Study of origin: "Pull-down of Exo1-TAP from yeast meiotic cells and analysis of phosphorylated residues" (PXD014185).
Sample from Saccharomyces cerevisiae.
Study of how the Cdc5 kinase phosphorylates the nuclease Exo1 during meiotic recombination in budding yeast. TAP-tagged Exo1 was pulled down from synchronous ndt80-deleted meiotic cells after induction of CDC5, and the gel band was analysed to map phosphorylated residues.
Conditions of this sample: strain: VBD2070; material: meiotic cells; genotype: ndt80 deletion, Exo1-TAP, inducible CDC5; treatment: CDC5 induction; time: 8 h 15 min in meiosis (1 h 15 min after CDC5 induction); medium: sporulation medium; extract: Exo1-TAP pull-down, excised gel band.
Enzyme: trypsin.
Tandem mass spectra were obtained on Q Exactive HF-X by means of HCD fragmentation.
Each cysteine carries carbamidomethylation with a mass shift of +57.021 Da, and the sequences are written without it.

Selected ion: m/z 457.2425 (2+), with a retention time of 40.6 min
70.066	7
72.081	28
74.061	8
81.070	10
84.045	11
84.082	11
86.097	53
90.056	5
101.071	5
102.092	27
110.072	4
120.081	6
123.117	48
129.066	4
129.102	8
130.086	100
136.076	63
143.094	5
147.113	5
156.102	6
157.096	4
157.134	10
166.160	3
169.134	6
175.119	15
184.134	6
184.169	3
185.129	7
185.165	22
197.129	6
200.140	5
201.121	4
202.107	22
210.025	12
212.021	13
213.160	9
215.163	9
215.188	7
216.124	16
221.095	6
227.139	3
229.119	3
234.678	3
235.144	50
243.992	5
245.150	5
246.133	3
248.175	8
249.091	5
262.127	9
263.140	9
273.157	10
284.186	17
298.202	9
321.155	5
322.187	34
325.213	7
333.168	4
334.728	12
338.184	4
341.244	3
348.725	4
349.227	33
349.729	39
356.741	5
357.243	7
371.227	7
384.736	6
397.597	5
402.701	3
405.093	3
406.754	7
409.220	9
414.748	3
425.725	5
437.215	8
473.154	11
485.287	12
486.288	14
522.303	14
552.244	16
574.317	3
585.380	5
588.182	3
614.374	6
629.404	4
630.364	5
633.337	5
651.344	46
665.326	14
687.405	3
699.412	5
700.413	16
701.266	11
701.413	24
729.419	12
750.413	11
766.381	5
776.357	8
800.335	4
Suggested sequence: YVELAYR, 99%
Organism: Saccharomyces cerevisiae | Neutral mass: 912.470 Da | Residues whose order the peaks leave open: none
Assignments:
mz,ion
175.12,y1
338.18,y2
409.22,y3
522.30,y4
651.34,y5
750.41,y6
263.14,b2
321.16,y2-NH3
633.34,y5-H2O
235.14,a2
72.08,V immonium
84.05,E-H2O immonium
86.10,L/I immonium
136.08,Y immonium